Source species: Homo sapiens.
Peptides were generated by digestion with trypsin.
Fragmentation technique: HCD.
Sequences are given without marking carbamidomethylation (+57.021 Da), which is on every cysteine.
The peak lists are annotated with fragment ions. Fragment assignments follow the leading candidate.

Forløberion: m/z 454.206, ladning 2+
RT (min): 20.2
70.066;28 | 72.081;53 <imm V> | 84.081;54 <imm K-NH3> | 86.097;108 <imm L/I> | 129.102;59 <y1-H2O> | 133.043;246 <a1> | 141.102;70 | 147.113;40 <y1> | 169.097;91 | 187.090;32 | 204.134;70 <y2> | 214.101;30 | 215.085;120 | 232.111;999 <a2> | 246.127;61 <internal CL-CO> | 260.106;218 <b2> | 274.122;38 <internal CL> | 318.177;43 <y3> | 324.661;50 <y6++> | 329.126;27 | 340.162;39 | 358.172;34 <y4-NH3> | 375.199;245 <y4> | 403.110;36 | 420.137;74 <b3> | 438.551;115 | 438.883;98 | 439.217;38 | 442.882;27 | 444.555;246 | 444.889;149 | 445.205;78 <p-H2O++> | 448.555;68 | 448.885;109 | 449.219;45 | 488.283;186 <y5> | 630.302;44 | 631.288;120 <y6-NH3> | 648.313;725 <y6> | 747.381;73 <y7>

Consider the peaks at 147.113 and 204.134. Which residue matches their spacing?
Gap: 57.021 | Match: glycine (G) | Residue mass: 57.021

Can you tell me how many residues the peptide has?
The peptide is 8 residues long.

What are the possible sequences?
  CVCLGNGK (0.99)

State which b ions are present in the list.
b2 and b3.

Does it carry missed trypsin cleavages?
Zero.